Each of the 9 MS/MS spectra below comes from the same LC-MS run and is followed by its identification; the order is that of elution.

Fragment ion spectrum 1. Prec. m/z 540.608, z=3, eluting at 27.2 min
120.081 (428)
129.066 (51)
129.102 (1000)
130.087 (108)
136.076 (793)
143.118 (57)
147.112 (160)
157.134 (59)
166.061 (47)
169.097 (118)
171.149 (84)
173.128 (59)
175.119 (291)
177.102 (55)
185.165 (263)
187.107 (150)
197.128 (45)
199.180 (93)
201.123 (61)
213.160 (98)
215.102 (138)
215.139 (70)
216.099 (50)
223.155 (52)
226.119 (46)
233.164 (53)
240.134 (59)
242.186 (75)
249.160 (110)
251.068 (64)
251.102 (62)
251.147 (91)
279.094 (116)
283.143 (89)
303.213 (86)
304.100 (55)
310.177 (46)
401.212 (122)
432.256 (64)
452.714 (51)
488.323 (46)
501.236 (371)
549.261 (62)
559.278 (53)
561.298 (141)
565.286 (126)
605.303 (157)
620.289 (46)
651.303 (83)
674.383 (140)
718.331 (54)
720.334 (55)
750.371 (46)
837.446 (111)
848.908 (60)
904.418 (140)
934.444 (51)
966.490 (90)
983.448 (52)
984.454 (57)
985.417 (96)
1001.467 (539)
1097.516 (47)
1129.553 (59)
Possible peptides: {"VDYIKPPSDGFPER": "99%"}
PTMs: none; Backbone bonds with an ion: 8 of 13; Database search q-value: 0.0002
Assigned peaks:
imm. F	120.08
imm. Y	136.08
y1	175.12
a2	187.11
b2	215.10
IK internal	242.19
b5^2+	310.18
y3	401.21
y8^2+	452.71
y9^2+	501.24
y10^2+	565.29
y5	605.30
y6	720.33
y8	904.42
y9-H2O	983.45
y9-NH3	984.45
y9	1001.47
y10	1129.55
Probably mixed in: VILHLKDDQMEYLEEKR, 4+, precursor 540.53. Ions: b2 213.16, y2 303.21, y3 432.26, y4 561.30, y5 674.38, y6 837.45, y7 966.49

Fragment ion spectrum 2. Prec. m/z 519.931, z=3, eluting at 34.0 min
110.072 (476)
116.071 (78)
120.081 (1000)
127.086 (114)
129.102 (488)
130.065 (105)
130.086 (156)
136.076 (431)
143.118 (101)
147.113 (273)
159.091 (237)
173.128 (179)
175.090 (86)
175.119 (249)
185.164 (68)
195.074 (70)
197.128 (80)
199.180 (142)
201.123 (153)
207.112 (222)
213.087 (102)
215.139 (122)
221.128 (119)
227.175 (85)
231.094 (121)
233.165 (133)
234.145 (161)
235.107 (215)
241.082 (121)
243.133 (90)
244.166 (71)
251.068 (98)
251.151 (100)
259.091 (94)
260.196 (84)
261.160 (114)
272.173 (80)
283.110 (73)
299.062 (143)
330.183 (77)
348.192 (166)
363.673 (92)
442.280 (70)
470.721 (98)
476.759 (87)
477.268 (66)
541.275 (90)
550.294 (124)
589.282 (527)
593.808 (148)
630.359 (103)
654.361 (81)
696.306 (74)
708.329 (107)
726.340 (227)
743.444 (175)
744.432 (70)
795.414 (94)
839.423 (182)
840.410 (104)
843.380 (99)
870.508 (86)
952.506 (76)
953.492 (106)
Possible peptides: {"EELSFLLHPEESK": "99%"}
PTMs: none; Backbone bonds with an ion: 9 of 12; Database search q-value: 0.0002
Assigned peaks:
imm. H	110.07
imm. F	120.08
y1-H2O	129.10
y1-NH3	130.09
y1	147.11
a2	231.09
y2	234.15
b2-H2O	241.08
b2	259.09
LSF-H2O internal	330.18
LSF internal	348.19
y6^2+	363.67
y8^2+	476.76
y9^2+	550.29
y5	589.28
y10^2+	593.81
y6-H2O	708.33
y6	726.34
y7	839.42
y8	952.51

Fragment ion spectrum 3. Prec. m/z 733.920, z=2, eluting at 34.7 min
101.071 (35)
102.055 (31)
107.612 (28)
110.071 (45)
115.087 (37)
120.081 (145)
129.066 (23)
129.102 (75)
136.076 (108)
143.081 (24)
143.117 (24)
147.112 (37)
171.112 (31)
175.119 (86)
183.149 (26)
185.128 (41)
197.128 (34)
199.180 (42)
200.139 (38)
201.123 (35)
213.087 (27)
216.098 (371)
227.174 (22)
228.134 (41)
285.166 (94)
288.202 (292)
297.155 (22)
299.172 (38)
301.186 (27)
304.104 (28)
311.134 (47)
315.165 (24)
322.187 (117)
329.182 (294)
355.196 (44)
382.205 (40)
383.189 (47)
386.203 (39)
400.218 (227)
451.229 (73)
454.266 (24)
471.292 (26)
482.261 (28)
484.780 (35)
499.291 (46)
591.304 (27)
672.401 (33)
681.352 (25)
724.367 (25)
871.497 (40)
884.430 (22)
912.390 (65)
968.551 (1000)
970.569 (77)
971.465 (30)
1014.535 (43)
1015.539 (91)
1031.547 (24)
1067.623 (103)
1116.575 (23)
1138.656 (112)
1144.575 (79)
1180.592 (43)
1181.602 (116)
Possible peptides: {"TNIAVPAQGIVDIR": "99%"}
PTMs: none; Backbone bonds with an ion: 8 of 13; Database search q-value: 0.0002
Assigned peaks:
imm. Q	101.07
AV-CO internal	143.12
AV internal	171.11
y1	175.12
IA internal	185.13
VP internal	197.13
NI-CO internal	200.14
b2	216.10
NI internal	228.13
y2	288.20
PAQ internal	297.16
NIA internal	299.17
a3	301.19
b3	329.18
b4-H2O	382.21
b4-NH3	383.19
y3-NH3	386.20
b4	400.22
a5	471.29
b5-NH3	482.26
y9^2+	484.78
b5	499.29
y6	672.40
y8	871.50
y9	968.55
y10	1067.62
y11	1138.66
Probably mixed in: AGRPLSGFIDEFR, 2+, precursor 732.88. Ions: b2 129.07, b3 285.17, y2 322.19, y3 451.23, b10 1014.54, y10 1180.59

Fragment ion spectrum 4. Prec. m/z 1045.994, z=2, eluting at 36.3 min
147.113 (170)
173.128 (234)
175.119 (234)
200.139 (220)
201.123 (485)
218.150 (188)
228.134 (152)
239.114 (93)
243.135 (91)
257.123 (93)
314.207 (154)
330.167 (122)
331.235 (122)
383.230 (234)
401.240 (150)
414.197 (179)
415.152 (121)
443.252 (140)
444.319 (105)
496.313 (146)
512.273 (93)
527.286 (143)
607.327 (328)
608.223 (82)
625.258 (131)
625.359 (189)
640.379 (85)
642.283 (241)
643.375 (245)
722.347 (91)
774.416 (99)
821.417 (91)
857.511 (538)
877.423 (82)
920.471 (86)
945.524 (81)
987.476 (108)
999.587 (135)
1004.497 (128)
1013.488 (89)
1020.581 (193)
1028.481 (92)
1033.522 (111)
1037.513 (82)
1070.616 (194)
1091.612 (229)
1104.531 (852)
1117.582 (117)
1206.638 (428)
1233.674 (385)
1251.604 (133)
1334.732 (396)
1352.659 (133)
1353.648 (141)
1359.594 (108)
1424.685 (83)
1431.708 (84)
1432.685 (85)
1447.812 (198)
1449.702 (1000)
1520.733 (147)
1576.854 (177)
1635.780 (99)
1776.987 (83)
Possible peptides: {"NINDNAPTFPGEVDGFVER": "99%"}
PTMs: none; Backbone bonds with an ion: 10 of 18; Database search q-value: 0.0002
Assigned peaks:
y1	175.12
a2	200.14
b2	228.13
y5	607.33
b6-NH3	625.26
b6	642.28
y6	722.35
y7	821.42
y10	1104.53
y11	1251.60
y12	1352.66
y13-NH3	1432.69
y13	1449.70
y14	1520.73

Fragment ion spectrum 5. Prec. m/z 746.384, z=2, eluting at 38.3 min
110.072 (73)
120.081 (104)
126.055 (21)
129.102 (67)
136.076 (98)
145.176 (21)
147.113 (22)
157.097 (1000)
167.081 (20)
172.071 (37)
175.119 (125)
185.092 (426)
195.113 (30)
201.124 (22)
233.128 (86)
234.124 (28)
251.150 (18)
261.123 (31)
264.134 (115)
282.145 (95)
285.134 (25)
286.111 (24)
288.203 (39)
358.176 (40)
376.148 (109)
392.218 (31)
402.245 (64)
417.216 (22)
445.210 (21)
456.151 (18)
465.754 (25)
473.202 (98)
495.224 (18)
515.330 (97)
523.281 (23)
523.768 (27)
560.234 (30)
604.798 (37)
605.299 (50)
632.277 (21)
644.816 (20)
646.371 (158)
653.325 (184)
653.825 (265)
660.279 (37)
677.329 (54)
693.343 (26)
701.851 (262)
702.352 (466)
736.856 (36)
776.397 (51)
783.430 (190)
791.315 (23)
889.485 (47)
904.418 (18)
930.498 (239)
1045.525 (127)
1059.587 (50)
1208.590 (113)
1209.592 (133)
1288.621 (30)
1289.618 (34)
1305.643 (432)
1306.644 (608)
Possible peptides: {"GNNFGLLVC[+57.0215]LQEK": "90%"}
PTMs: carbamidomethylation on C9; Backbone bonds with an ion: 7 of 12; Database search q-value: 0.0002
Assigned peaks:
imm. F	120.08
y1-H2O	129.10
y1	147.11
b2	172.07
b3	286.11
y5	677.33
y6	776.40
y7	889.49
y9	1059.59

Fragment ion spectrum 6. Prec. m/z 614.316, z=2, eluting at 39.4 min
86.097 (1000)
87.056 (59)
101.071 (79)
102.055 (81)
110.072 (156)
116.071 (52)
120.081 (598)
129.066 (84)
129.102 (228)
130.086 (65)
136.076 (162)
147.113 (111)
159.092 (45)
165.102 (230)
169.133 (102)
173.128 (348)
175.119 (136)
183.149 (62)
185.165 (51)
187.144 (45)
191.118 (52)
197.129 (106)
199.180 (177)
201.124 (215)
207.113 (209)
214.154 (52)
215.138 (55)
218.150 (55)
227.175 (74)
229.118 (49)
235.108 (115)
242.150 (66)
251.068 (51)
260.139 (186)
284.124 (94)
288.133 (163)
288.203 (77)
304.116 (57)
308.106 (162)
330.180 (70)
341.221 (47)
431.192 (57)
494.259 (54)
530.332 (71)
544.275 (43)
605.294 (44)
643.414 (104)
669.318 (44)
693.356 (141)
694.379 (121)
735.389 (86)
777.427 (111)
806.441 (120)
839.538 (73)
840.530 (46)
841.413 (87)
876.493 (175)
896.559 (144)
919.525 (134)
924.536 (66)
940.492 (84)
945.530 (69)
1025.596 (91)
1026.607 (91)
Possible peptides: {"TWVM[+15.9949]SFLTAR": "90%"}
PTMs: oxidation on M4; Backbone bonds with an ion: 4 of 9; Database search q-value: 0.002
Assigned peaks:
imm. L/I	86.10
imm. F	120.08
imm. W	159.09
y1	175.12
a2	260.14
b2	288.13
y3-NH3	330.18
y6	694.38
y7-CH4SO	777.43
y7	841.41
y8-CH4SO	876.49
y8	940.49
Probably mixed in: SLEGPVLLEIR, 2+, precursor 613.36. Ions: b2 201.12, y2 288.20, y4 530.33, y5 643.41, y7 839.54, y8 896.56, y9 1025.60

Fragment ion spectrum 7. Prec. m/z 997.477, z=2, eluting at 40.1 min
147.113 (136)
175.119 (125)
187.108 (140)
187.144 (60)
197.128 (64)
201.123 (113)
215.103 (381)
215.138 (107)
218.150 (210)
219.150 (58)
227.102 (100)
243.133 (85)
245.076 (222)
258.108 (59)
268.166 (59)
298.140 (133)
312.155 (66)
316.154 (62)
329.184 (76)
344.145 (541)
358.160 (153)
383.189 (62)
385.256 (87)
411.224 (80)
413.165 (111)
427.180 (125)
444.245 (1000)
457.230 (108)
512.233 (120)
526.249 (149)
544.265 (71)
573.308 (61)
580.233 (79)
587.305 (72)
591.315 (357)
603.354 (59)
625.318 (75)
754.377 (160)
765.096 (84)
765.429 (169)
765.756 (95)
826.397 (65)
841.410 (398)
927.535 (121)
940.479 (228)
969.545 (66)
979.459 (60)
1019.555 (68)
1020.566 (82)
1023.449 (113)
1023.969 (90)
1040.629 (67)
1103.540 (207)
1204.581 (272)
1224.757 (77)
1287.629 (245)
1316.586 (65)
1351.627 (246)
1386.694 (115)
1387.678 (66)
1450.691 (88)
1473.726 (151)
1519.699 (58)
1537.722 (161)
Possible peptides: {"VDELSVM[+15.9949]TYVSYFPEAK": "99%"}
PTMs: oxidation on M7; Backbone bonds with an ion: 14 of 16; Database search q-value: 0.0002
Assigned peaks:
y1	147.11
a2	187.11
y2-NH3	201.12
b2	215.10
EL-CO internal	215.14
y2	218.15
PE internal	227.10
EL internal	243.13
DE internal	245.08
PEA internal	298.14
a3	316.15
y3-H2O	329.18
b3	344.15
DEL internal	358.16
y4	444.25
b4	457.23
b5-H2O	526.25
b5	544.27
y5-H2O	573.31
y5	591.32
b6-H2O	625.32
y6	754.38
y7	841.41
y8	940.48
y9	1103.54
y10	1204.58
y11-CH4SO	1287.63
y11	1351.63
y12-CH4SO	1386.69
y12	1450.69
y13-CH4SO	1473.73
y13	1537.72

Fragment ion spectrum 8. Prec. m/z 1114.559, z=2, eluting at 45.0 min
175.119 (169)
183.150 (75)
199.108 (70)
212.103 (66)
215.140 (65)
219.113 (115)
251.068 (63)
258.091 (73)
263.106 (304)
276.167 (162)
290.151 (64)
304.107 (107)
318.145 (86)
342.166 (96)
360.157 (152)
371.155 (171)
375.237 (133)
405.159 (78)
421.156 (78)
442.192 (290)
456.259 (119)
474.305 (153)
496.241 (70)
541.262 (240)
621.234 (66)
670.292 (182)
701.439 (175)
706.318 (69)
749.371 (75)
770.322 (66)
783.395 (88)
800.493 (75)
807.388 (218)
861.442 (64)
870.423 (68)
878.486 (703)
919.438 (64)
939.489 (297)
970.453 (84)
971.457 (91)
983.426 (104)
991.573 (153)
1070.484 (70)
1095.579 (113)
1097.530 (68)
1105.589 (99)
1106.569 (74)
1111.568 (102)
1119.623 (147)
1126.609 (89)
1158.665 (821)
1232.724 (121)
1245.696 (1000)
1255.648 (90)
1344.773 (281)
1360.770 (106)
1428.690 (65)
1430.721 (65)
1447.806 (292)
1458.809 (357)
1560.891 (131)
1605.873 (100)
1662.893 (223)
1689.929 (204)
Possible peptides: {"AFAEM[+15.9949]GFNVSPNFVNIVVTR": "99%"}
PTMs: oxidation on M5; Backbone bonds with an ion: 14 of 19; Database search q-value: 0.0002
Assigned peaks:
y1	175.12
b2	219.11
y2	276.17
b3	290.15
y3	375.24
y4	474.31
y6	701.44
b7-CH4SO	706.32
b7	770.32
y7	800.49
b9-CH4SO	919.44
b9	983.43
y10	1158.67
y11	1245.70
y12	1344.77
y13	1458.81
y14	1605.87
y15	1662.89

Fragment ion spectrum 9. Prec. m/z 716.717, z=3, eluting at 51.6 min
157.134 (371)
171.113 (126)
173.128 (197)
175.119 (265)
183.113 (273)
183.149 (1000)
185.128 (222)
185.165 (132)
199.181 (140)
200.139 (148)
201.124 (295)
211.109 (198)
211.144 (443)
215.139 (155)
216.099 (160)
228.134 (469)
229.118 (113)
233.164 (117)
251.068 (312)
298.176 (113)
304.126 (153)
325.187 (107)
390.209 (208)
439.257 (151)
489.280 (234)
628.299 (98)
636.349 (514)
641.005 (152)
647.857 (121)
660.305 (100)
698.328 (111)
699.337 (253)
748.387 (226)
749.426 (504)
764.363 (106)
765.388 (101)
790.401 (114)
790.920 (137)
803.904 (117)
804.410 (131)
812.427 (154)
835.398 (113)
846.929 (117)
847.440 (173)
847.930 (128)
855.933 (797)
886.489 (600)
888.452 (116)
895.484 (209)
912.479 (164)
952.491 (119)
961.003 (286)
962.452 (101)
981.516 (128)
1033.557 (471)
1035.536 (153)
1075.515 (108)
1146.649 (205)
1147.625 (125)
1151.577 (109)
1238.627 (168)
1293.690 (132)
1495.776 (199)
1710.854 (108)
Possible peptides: {"LNPISQSDFLFHLFVTNR": "90%"}
PTMs: none; Backbone bonds with an ion: 14 of 17; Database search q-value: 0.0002
Assigned peaks:
IS-CO internal	173.13
y1	175.12
IS-H2O internal	183.11
PI-CO internal	183.15
a2	200.14
IS internal	201.12
b2-NH3	211.11
PI internal	211.14
SQ internal	216.10
b2	228.13
PIS internal	298.18
b3	325.19
y3	390.21
y4	489.28
y5	636.35
y16^3+	641.01
y12^2+	748.39
y6	749.43
y13-NH3^2+	803.90
y13-NH3^2+ 13C	804.41
y13^2+	812.43
y14-H2O^2+	846.93
y14^2+	855.93
y7	886.49
y15^2+	912.48
y16-NH3^2+	952.49
y16^2+	961.00
y8	1033.56
y9	1146.65
y10	1293.69
y12	1495.78
y14	1710.85

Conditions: Sample from Pocillopora acuta. Pools of 10 larvae extracted with TFA and neutralised with Tris, reduced (TCEP), alkylated (chloroacetamide), trypsin-digested and C18-desalted. NanoLC on CSH C18 with a 45 min gradient, Q Exactive HF, positive ESI, Top20 DDA. The sample: material: whole larvae (pool of 10); time: stage 4 settler. Enzymatic digestion was performed using trypsin. Fragmentation: HCD; instrument: Q Exactive HF.